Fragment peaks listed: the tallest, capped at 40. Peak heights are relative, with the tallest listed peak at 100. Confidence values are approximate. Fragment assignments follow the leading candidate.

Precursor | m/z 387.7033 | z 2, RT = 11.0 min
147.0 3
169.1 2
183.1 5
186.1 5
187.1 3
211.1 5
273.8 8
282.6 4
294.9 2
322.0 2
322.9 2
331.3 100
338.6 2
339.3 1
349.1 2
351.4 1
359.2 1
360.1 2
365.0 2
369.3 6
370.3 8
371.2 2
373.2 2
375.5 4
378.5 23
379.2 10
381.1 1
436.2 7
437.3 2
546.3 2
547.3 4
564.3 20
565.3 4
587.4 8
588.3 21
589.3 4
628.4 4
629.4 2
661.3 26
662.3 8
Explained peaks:
y1	147.0
y3	349.1
y4	436.2
y5	564.3
y5^2	282.6
y6	661.3
y6^2	331.3
b2	211.1
b6	628.4
y5-17	547.3
y5-18^2	273.8
a2	183.1
prec-18^2	378.5
y4 iso1	437.3
y5 iso1	565.3
b6 iso1	629.4
y6 iso1	662.3
Match: LPQSSDK - 95%
PTMs: none | Molecular formula: C32H55N9O13 | Bonds covered: 5 of 6

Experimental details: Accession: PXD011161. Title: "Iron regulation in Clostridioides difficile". organism=Clostridioides difficile 050-P50-2011. Recorded for this sample: material: cells (cytoplasmic proteome); genotype: wild type; treatment: high iron; dose: 15 µM iron; time: exponential growth phase; medium: Clostridium difficile minimal medium (CDMM). The peptides come from proteins digested with trypsin. Recorded with CID fragmentation (instrument: LTQ Orbitrap Elite). Low-resolution MS/MS; allow 0.5 m/z on fragment masses.